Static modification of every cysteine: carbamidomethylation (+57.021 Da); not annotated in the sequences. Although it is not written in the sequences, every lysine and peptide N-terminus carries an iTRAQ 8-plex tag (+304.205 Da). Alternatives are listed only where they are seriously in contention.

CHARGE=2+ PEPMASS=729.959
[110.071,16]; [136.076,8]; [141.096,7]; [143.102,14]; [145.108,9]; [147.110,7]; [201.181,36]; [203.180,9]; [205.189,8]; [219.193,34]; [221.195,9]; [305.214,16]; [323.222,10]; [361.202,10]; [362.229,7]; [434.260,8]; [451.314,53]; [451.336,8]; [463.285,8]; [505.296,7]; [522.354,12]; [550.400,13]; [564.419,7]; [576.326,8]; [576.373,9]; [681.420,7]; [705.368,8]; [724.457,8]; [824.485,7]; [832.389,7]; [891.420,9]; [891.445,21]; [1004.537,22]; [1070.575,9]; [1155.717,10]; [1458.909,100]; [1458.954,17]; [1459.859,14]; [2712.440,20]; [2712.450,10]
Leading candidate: GTLFTAIK
Conf.: 90%
Alternative assignments: none close
Modified residues: only the fixed ones
Calculated monoisotopic mass: 1457.9067 Da
Backbone bonds with an ion: 5 of 7
Neutral mass: 1457.903 Da
Labelled peaks: 305.214 -> intact tag, 362.229 -> b1, 451.314 -> y1, 463.285 -> b2, 576.373 -> b3, 824.485 -> b5

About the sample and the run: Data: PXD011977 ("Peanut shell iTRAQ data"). Origin (species): Arachis hypogaea. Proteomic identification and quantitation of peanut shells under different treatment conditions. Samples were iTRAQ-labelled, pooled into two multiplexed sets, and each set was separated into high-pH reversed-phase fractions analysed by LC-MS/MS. Recorded for this sample: run type: fraction series; material: shell; extract: high-pH reversed-phase peptide fraction; itraq channels: mixed treatment conditions. The digest was prepared with trypsin. These spectra were measured on TripleTOF 5600.